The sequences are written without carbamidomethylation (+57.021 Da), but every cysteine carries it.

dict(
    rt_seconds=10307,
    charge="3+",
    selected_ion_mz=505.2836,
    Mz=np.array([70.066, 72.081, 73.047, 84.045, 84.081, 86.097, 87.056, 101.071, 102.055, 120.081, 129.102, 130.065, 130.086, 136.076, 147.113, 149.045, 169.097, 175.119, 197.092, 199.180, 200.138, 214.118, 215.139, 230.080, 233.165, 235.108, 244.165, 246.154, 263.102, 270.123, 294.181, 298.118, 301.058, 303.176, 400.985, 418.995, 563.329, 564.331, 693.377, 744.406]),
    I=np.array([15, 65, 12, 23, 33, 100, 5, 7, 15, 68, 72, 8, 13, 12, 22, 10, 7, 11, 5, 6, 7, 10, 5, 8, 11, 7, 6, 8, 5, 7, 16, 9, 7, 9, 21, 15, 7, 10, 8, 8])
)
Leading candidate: VNLDTVKPWISNK (90%)
Modified residues: none; Molecular formula: C69H112N18O20; Calculated monoisotopic mass: 1512.8300 Da; Error: -0.7 ppm; Cleavages seen: 3 of 12; From protein: PWI domain-containing protein (TRIADDRAFT_7832, B3RXQ9); Neutral mass: 1512.829 Da; Residues the ladder does not order: V1-N2, L3-K7, P8-N12
What each peak is: 70.066 = imm P, 72.081 = imm V, 84.081 = imm K-NH3, 86.097 = imm L/I, 87.056 = imm N, 129.102 = y1-H2O, 130.086 = y1-NH3, 147.113 = y1, 197.092 = b2-NH3, 214.118 = b2, 744.406 = y6

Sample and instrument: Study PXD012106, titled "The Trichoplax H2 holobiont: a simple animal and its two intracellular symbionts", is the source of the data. Organism(s): Trichoplax sp. H2. Sample conditions: material: whole animals. Digestion: trypsin. Instrument used: Q Exactive. Fragmentation used: HCD.